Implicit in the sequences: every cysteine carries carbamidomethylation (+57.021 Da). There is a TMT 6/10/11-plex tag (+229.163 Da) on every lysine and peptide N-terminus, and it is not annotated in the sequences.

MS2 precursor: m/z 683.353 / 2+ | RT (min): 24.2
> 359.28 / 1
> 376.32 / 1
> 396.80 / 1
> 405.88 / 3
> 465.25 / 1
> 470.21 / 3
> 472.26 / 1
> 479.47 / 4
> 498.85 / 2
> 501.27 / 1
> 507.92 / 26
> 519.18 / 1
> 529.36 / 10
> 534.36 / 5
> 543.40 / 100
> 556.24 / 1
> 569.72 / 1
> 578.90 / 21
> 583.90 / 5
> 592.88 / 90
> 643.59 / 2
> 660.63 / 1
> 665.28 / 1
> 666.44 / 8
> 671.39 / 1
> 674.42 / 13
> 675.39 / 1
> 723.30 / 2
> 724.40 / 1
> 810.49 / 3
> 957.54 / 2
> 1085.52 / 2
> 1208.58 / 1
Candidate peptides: {"EIGHGSFGAVY": "very high, 99%"}
Modifications: only the fixed ones
Measured neutral mass: 1364.691 Da
Cleavage: one end was not made by the enzyme
Residues the ladder does not order: I2-G3, G5-S6
Peaks accounted for:
b1: 359.28
b6++: 405.88
b7++: 479.47
b8-H2O++: 498.85
b8++: 507.92
b3: 529.36
b9-H2O++: 534.36
b9++: 543.40
b10-H2O++: 583.90
b10++: 592.88
b4: 666.44
prec-H2O++: 674.42
b6: 810.49
b7: 957.54

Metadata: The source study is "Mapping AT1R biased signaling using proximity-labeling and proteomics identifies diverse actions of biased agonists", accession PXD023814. The sample analysed here came from Homo sapiens. Experimental condition: material: cells (streptavidin-enriched proximity-labeled proteins); genotype: doxycycline-inducible AT1R-APEX overexpression; extract: biotin-streptavidin enrichment; method: TMT multiplexed labeling, Orbitrap. The protease here was trypsin. Tandem mass spectra were obtained by CID. Low-resolution MS/MS; allow 0.5 m/z on fragment masses.